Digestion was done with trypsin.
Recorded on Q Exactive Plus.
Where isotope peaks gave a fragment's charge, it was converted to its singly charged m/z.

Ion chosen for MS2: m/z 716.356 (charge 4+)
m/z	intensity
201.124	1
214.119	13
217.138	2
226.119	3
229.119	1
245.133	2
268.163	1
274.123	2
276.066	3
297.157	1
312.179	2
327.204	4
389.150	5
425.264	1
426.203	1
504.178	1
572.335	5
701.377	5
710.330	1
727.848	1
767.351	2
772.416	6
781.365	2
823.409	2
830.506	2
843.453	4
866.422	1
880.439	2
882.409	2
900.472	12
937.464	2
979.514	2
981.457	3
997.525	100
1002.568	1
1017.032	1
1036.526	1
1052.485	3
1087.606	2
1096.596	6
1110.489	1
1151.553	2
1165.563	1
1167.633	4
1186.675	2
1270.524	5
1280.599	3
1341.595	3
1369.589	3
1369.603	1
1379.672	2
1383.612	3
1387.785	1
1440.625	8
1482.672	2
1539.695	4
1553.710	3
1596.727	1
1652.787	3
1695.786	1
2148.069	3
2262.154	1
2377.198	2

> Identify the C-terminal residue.
R = arginine.

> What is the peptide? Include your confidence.
- NVIC(+57.02)DIDGVLMHDNVAVPGAAEFLHR (confident)

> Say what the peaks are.
mz,ion
312.18,y(2)
425.26,y(3)
572.34,y(4)
701.38,y(5)
772.42,y(6)
843.45,y(7)
900.47,y(8)
997.53,y(9)
1096.60,y(10)
1167.63,y(11)
1017.03,y(19)^2+
2148.07,y(20)
214.12,b(2)
327.20,b(3)
1482.67,b(13)
1596.73,b(14)
1695.79,b(15)
979.51,y(9)-H2O
201.12,int DI-CO
217.14,int LM-CO
226.12,int PGA
229.12,int DI
245.13,int LM
274.12,int IC(+57.02)
276.07,int C(+57.02)D
297.16,int PGAA
389.15,int IC(+57.02)D
426.20,int PGAAE
504.18,int C(+57.02)DID

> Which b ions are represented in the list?
b2, b3, b13, b14 and b15.

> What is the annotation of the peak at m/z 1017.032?
m/z 1017.032, ion y(19)^2+, the last 19 residues (GVLMHDNVAVPGAAEFLHR), charge 2+.